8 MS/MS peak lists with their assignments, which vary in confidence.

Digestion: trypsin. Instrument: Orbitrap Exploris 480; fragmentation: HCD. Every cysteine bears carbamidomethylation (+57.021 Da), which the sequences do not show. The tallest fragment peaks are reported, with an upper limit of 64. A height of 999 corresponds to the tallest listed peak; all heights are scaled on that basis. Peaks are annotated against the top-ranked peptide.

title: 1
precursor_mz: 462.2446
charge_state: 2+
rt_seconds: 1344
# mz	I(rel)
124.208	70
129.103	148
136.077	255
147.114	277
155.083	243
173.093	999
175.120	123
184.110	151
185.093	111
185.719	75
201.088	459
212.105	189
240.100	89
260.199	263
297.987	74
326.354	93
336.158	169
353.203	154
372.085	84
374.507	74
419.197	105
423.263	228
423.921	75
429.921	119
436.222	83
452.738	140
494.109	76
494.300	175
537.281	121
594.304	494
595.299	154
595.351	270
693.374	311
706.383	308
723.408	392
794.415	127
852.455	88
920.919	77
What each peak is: 147.114 is y1 +K, 260.199 is y2 +L, 423.263 is y3 +Y, 494.300 is y4 +A, 595.351 is y5 +T, 723.408 is y6 +Q, 852.455 is y7 +E, 201.088 is b2 +AE, 129.103 is y1-H2O, 706.383 is y6-NH3, 353.203 is y6-H2O 2+, 173.093 is a2, 336.158 is int TAY, 136.077 is Y immonium
Candidates, best first:
1) AEQTAYLK, 99%
Modified residues: none
Precursor mass error: -1.5 ppm
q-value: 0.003

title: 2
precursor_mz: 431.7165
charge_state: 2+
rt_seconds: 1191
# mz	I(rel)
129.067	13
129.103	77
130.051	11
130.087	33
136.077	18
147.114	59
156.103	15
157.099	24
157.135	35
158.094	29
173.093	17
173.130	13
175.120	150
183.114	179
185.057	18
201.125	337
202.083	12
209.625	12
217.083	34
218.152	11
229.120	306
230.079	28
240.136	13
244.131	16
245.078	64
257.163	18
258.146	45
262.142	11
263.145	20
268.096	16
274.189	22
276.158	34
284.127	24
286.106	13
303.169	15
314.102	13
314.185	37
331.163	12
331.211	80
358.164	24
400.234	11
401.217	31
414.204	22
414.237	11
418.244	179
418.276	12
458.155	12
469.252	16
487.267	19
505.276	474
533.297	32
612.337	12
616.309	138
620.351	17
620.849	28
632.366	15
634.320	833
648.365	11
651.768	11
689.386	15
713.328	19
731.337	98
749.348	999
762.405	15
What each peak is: 175.120 is y1 +R, 274.189 is y2 +V, 331.211 is y3 +G, 418.244 is y4 +S, 209.625 is y4 2+, 505.276 is y5 +S, 634.320 is y6 +E, 749.348 is y7 +D, 229.120 is b2 +LD, 358.164 is b3 +E, 158.094 is y1-NH3, 257.163 is y2-NH3, 314.185 is y3-NH3, 400.234 is y4-H2O, 401.217 is y4-NH3, 487.267 is y5-H2O, 616.309 is y6-H2O, 731.337 is y7-H2O, 201.125 is a2, 129.103 is int GV-CO, 157.099 is int GV, 217.083 is int ES, 244.131 is int SGV, 245.078 is int DE, 331.163 is int SSGV
Candidates, best first:
1) LDESSGVR, 99%
Modified residues: none
Precursor mass error: -0.9 ppm
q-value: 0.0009

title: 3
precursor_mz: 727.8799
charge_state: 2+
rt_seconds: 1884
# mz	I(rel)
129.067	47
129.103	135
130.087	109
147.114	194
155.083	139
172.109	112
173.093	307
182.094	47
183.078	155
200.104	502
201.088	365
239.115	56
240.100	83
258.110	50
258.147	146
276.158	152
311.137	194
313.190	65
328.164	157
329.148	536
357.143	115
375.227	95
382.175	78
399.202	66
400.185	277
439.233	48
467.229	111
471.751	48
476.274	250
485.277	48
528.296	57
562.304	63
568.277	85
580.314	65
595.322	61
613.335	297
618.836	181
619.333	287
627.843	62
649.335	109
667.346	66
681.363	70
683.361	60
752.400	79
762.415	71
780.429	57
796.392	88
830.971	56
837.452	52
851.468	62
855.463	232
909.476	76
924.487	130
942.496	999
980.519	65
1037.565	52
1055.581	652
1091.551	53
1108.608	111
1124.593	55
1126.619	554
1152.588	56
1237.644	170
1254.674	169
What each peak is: 147.114 is y1 +K, 276.158 is y2 +E, 375.227 is y3 +V, 476.274 is y4 +T, 613.335 is y5 +H, 855.463 is y7 +EL, 942.496 is y8 +S, 471.751 is y8 2+, 1055.581 is y9 +L, 528.296 is y9 2+, 1126.619 is y10 +A, 1254.674 is y11 +Q, 627.843 is y11 2+, 200.104 is b2 +AQ, 328.164 is b3 +Q, 399.202 is b4 +A, 129.103 is y1-H2O, 130.087 is y1-NH3, 258.147 is y2-H2O, 595.322 is y5-H2O, 837.452 is y7-H2O, 924.487 is y8-H2O, 1037.565 is y9-H2O, 1108.608 is y10-H2O, 1237.644 is y11-NH3, 618.836 is y11-H2O 2+, 619.333 is y11-NH3 2+, 683.361 is y12-NH3 2+, 182.094 is b2-H2O, 183.078 is b2-NH3, 311.137 is b3-NH3, 382.175 is b4-NH3, 172.109 is a2, 239.115 is int HT, 313.190 is int QAL, 467.229 is int SELH
Candidates, best first:
1) AQQALSELHTVEK picked at isotope +1, 60%
2) AQ[Deamidated]QALSELHTVEK, 25%
The extra dalton could be deamidation or an isotope peak.

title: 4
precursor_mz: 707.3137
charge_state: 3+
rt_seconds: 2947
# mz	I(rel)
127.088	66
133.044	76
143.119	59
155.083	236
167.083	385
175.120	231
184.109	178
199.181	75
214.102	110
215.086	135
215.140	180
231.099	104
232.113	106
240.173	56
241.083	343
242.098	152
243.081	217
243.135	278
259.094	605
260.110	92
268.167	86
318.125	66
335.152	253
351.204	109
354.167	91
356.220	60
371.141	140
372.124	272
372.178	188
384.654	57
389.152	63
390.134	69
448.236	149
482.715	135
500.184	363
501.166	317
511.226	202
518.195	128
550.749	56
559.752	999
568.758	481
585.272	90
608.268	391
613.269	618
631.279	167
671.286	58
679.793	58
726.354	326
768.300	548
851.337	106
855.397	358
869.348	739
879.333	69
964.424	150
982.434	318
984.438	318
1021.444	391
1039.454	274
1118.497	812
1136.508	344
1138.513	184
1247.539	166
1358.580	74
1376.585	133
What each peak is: no ion series assigned
Candidates, best first: none found

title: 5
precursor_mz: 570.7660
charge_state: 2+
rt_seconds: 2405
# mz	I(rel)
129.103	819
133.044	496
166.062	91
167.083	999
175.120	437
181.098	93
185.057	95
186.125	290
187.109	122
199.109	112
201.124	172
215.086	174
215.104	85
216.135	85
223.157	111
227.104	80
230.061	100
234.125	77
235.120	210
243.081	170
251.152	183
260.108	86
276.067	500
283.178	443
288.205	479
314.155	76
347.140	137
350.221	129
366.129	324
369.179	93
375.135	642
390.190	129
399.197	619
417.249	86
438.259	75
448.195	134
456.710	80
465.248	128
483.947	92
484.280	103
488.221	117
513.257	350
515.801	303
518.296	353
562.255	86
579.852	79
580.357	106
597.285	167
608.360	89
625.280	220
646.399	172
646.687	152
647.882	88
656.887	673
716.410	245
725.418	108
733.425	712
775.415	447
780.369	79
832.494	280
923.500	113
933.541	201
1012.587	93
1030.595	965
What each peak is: 175.120 is y1 +R, 775.415 is y6, 513.257 is y8 2+ +LD[Cation:Na], 366.129 is b3 +DLD[Cation:Na], 201.124 is a2, 562.255 is parent-NH3 2+
Candidates, best first:
1) DLDPEVFQR with a sodium ion in place of a proton (+21.982 Da); the site is not settled, 35%

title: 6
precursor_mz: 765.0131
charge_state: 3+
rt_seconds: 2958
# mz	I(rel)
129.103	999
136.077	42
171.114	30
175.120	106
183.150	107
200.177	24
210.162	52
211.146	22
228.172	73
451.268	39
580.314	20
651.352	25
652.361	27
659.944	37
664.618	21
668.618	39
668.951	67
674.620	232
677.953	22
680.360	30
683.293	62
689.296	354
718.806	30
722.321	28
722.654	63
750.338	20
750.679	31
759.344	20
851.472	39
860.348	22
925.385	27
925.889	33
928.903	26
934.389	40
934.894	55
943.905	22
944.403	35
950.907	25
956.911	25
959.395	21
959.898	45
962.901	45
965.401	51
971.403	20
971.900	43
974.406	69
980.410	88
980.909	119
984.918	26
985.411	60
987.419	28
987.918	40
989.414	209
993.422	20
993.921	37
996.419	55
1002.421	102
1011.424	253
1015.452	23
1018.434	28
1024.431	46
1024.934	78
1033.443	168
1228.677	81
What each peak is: 175.120 is y1 +R, 451.268 is y3 +YI, 580.314 is y4 +E, 651.352 is y5 +A, 851.472 is y7 +SL, 934.389 is y16 2+, 984.918 is y17 2+ +T, 1033.443 is y18 2+ +P, 689.296 is y18 3+, 722.321 is y19 3+ +V, 228.172 is b2 +KV, 925.385 is y16-H2O 2+, 925.889 is y16-NH3 2+, 1024.431 is y18-H2O 2+, 1024.934 is y18-NH3 2+, 210.162 is b2-H2O, 211.146 is b2-NH3, 200.177 is a2, 759.344 is parent-NH3 3+, 136.077 is Y immonium, 722.654 is y19 3+ iso1, 934.894 is y16 2+ iso1, 985.411 is y17 2+ iso1
Candidates, best first:
1) KVPTSNTEGGWSCSLAEYIR with a calcium ion in place of two protons (+37.947 Da); the site is not settled, 40%

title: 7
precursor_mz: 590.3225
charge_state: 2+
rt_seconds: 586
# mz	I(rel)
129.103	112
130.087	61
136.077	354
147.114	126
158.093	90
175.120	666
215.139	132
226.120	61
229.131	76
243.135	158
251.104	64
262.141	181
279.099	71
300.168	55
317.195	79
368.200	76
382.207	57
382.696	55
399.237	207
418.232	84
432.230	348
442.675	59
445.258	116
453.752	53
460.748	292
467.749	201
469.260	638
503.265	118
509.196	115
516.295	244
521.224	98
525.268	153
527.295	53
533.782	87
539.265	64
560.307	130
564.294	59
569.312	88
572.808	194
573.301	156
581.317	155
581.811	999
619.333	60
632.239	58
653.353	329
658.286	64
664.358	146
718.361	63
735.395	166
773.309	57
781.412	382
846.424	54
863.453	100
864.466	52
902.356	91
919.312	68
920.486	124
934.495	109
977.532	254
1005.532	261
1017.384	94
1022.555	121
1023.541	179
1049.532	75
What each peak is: 175.120 is y1 +R, 317.195 is y3 +AA, 445.258 is y4 +Q, 516.295 is y5 +A, 653.353 is y6 +H, 781.412 is y7 +Q, 469.260 is y8 2+ +R, 533.782 is y9 2+ +E, 243.135 is b2 +LE, 399.237 is b3 +R, 527.295 is b4 +Q, 664.358 is b5 +H, 735.395 is b6 +A, 368.200 is b6 2+, 863.453 is b7 +Q, 432.230 is b7 2+, 934.495 is b8 +A, 467.749 is b8 2+, 1005.532 is b9 +A, 503.265 is b9 2+, 158.093 is y1-NH3, 229.131 is y2-NH3, 300.168 is y3-NH3, 382.696 is y7-NH3 2+, 920.486 is y8-NH3, 460.748 is y8-NH3 2+, 1049.532 is y9-NH3, 525.268 is y9-NH3 2+, 382.207 is b3-NH3, 718.361 is b6-NH3, 846.424 is b7-NH3, 215.139 is a2, 977.532 is a9, 581.317 is parent-H2O 2+, 581.811 is parent-NH3 2+
Candidates, best first:
1) LERQHAQAAR, 99%
Modified residues: none
Precursor mass error: +3.0 ppm
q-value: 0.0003

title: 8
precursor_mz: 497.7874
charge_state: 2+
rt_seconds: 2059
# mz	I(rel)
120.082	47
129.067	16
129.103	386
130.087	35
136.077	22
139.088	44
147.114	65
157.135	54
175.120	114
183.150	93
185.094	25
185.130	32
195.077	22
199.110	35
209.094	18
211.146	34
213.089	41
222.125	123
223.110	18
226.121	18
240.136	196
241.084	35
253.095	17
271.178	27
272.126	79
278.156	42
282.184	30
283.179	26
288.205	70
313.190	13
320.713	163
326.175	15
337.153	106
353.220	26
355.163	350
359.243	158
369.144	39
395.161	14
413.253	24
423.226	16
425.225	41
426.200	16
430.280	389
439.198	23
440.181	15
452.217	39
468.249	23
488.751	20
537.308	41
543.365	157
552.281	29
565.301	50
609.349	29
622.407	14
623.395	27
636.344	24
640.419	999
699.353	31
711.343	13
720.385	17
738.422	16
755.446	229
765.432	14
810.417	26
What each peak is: 175.120 is y1 +R, 288.205 is y2 +L, 359.243 is y3 +A, 430.280 is y4 +A, 543.365 is y5 +L, 640.419 is y6 +P, 320.713 is y6 2+, 755.446 is y7 +D, 240.136 is b2 +[Glu->pyro-Glu]-EK, 355.163 is b3 +D, 452.217 is b4 +P, 565.301 is b5 +L, 636.344 is b6 +A, 271.178 is y2-NH3, 413.253 is y4-NH3, 623.395 is y6-NH3, 738.422 is y7-NH3, 222.125 is b2-H2O, 223.110 is b2-NH3, 337.153 is b3-H2O, 537.308 is a5, 157.135 is int LA-CO, 183.150 is int PL-CO, 185.094 is int DP-CO, 185.130 is int LA, 211.146 is int PL, 213.089 is int DP, 282.184 is int PLA, 326.175 is int DPL, 353.220 is int PLAA
Candidates, best first:
1) [Glu->pyro-Glu]-EKDPLAALR, 75%